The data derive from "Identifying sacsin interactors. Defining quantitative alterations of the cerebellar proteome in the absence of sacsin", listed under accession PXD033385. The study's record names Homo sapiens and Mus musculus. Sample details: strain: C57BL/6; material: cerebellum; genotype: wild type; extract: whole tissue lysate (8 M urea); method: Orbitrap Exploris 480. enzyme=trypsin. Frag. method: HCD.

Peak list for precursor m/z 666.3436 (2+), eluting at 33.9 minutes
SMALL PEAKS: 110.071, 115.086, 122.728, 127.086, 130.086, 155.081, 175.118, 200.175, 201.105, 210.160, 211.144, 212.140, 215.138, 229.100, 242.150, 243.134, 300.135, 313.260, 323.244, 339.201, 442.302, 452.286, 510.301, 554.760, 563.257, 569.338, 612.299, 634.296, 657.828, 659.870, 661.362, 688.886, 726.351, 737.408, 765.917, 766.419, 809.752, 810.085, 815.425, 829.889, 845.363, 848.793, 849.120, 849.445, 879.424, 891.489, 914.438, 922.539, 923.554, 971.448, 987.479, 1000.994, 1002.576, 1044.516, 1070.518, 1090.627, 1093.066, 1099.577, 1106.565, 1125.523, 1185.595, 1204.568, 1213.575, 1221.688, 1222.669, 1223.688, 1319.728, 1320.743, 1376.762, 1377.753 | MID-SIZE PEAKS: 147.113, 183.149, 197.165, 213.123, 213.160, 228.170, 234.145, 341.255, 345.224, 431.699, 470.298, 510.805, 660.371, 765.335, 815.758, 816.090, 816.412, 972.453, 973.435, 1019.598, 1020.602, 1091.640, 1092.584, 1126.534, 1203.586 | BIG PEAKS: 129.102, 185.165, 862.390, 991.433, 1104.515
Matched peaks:
175.118 y1
185.165 int(VI-CO)
200.175 a2
201.105 int(PM-CO)
210.160 b2-H2O
211.144 b2-NH3
213.160 int(VI)
215.138 int(IE-CO)
228.170 b2
229.100 int(PM)
243.134 int(IE)
300.135 int(PMA)
313.260 a3
323.244 b3-H2O
341.255 b3
345.224 y3
431.699 y8++
442.302 a4
452.286 b4-H2O
470.298 b4
563.257 y5
634.296 y6
657.828 p-NH3++
765.335 y7
845.363 y8-NH3
862.390 y8
991.433 y9
1104.515 y10
1203.586 y11
Peptide: KVIEPMACDGLR
Chance of being right: 0.99
Monoisotopic mass: 1330.6737 Da
Mass error: -0.8 ppm
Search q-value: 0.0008
Observed mass: 1330.673 Da
Residues the ladder does not order: C8-D9, G10-L11